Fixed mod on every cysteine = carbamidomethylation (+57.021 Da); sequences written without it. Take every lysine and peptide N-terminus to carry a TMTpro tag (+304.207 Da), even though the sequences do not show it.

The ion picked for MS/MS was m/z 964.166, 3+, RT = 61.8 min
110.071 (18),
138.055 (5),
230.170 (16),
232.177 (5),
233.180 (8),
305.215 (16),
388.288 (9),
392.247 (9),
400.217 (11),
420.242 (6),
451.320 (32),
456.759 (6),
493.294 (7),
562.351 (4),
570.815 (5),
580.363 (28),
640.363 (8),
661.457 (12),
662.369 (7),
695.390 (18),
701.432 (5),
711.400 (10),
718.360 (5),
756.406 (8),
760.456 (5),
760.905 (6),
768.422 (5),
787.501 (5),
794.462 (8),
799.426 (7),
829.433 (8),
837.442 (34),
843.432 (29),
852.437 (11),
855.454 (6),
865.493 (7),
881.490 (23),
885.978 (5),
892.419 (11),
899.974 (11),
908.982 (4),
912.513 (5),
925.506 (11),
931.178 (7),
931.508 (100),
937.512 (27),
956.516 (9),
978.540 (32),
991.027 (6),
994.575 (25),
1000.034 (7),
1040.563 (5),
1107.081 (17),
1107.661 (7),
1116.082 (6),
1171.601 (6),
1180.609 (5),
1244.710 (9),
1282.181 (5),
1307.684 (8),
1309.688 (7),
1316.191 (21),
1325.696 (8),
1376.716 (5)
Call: STFAGS[+79.9663]PERESIHILSVDEK
Match probability: 0.98
Elemental formula: C111[13C]14H203N28[15N]4O43P | Explained intensity: 63% | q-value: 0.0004 | Protein: CWF19-like protein 2 (CWF19L2, Q2TBE0) | Residues: 474-493 | Taxon: Homo sapiens | Observed mass: 2889.476 Da
Peak identities:
- 110.071: immonium H
- 305.215: intact tag
- 392.247: b1
- 451.320: y1
- 493.294: b2
- 562.351: y2-H2O
- 580.363: y2
- 640.363: b3
- 695.390: y3
- 711.400: b4
- 718.360: b11-H3PO4²⁺
- 768.422: b5
- 794.462: y4
- 837.442: b6-H3PO4
- 843.432: b13-H3PO4²⁺
- 865.493: y12²⁺
- 881.490: y5
- 892.419: b13²⁺
- 899.974: b14-H3PO4²⁺
- 931.508: p-H3PO4³⁺
- 956.516: b15-H3PO4²⁺
- 978.540: y14²⁺
- 994.575: y6
- 1000.034: b16-H3PO4²⁺
- 1107.081: b18-H3PO4²⁺
- 1107.661: y7
- 1171.601: b19-H3PO4²⁺
- 1244.710: y8

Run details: Sample from Homo sapiens. Experimental condition: strain: HEC-50B; material: cells; time: 12 days culture; extract: phosphopeptides (Fe-NTA enrichment); mixed conditions: wild type and MAPK14 knockout, 2D monolayer and 3D spheroid; fraction: 2. The digestion used trypsin. Acquisition details: instrument Orbitrap Exploris 480, fragmentation HCD.